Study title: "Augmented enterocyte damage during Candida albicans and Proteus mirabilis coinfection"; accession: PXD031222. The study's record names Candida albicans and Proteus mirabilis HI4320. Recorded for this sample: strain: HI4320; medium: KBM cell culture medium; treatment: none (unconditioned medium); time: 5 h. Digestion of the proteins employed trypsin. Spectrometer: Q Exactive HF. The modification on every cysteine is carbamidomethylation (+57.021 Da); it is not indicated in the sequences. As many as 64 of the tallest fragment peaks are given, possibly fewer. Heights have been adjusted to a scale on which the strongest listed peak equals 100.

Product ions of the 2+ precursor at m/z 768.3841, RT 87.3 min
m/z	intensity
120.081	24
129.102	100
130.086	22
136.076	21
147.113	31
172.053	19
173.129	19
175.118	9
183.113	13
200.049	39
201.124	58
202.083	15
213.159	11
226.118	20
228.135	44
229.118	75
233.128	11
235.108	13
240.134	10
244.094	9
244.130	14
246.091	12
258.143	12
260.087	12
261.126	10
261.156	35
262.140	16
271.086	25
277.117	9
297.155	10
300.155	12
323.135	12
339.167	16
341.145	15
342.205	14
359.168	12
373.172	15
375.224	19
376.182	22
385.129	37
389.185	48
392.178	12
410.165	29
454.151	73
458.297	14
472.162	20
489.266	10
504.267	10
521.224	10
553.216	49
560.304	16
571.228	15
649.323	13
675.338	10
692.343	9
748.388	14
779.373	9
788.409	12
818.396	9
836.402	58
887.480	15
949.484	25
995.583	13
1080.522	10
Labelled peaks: 129.102 (y1-H2O) | 130.086 (y1-NH3) | 147.113 (y1) | 201.124 (a2) | 229.118 (b2) | 244.130 (y2-H2O) | 262.140 (y2) | 342.205 (b3) | 375.224 (y3) | 389.185 (internal MIGS) | 504.267 (y4) | 692.343 (y6) | 779.373 (y7) | 818.396 (y8-H2O) | 836.402 (y8) | 949.484 (y9) | 1080.522 (y10)
Peptide matches: {"VELNMIGSSTELDK": "very high"}
Modified residues: none
Molecular formula: C64H110N16O25S
Calculated monoisotopic mass: 1534.7549 Da
Precursor error: -0.8 ppm
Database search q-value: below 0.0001
Protein match: Chemotaxis protein CheA (cheA, B4EYQ3)
Protein positions: 429-442
Species: Proteus mirabilis
Stretches of unproven order: V1-E2, S9-T10